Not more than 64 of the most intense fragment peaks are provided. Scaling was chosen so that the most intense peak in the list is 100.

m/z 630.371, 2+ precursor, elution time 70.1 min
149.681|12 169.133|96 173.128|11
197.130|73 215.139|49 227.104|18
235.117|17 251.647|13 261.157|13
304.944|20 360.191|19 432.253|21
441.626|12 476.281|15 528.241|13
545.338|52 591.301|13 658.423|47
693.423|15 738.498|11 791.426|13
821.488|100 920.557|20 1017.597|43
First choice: ELPVYIISIGR - 99%
Modified residues: none
Monoisotopic mass: 1258.7285 Da
Matched intensity: 73%
From protein: Phenylalanine--tRNA ligase alpha subunit (pheS, P9WFU3)
Organism: Mycobacterium tuberculosis
Neutral mass: 1258.727 Da
Residues whose order the peaks leave open: E1-L2, S8-R11
Peak assignments:
169.133 → internal-PV-CO
197.130 → internal-PV
215.139 → a2
360.191 → internal-PVY
432.253 → y4
545.338 → y5
658.423 → y6
821.488 → y7
920.557 → y8
1017.597 → y9

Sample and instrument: The sample comes from Mycobacterium tuberculosis. Proteogenomic and multi-omics characterisation of Mycobacterium tuberculosis strain RUS_B0, a representative of the Beijing B0/W148 cluster, compared with reference strain H37Rv. Label-free proteomics of cultured cells was combined with genome and RNA-seq data to find expression differences, correct gene start sites and identify new genes; the H37Rv proteome came from a separate dataset. Sample conditions: material: cells; medium: Middlebrook 7H9 with OADC; extract: whole-cell lysate, in-gel trypsin digest. Protein digestion was performed with trypsin. Instrument used: Q Exactive.